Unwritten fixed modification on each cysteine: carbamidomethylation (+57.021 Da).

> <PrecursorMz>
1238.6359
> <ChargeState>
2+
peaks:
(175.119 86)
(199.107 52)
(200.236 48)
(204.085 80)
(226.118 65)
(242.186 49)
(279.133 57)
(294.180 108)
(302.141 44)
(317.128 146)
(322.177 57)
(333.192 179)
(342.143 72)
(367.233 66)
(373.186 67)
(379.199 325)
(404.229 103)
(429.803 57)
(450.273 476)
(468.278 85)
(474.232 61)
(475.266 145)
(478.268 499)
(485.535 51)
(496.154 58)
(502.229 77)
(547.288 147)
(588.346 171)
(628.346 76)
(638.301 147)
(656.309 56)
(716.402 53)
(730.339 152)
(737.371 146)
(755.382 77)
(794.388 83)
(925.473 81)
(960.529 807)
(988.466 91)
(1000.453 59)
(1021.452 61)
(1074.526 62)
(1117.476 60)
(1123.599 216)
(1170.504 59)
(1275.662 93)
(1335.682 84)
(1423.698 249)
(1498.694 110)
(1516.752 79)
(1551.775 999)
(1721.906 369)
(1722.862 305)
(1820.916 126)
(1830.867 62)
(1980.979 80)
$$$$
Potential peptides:
1) EPLGVCVGIGAWNYPFQIAAWK (confidence 0.90)
PTMs: only the fixed ones | Precursor error: +6.6 ppm | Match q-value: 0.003
Peaks accounted for:
* 1551.775 = y13+
* 960.529 = y8+
* 478.268 = b5-H2O+
* 1721.906 = y15+
* 379.199 = b4-H2O+
* 1423.698 = y11+
* 1123.599 = y9+
* 333.192 = y2+
* 588.346 = y5+
* 638.301 = b6-H2O+
* 737.371 = b7-H2O+
* 317.128 = int(GVC)
* 475.266 = y4+
* 1820.916 = y16+
* 1498.694 = b14-H2O+
* 404.229 = y3+
* 794.388 = b8-H2O+
* 925.473 = b9+
* 1980.979 = y17+
* 1516.752 = b14+
* 755.382 = b7+
* 628.346 = int(PFQIAA)
* 373.186 = int(PFQ)
* 367.233 = int(PLGV)
* 322.177 = b3-H2O+
* 656.309 = b6+
* 716.402 = y6+
* 199.107 = a2+

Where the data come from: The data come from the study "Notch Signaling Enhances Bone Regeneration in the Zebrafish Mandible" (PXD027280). Biological source: Danio rerio. Sample details: material: regenerating mandible tissue. Enzyme: trypsin. Instrument used: Q Exactive HF. Fragment m/z values are singly charged equivalents where a charge could be assigned, and as recorded otherwise.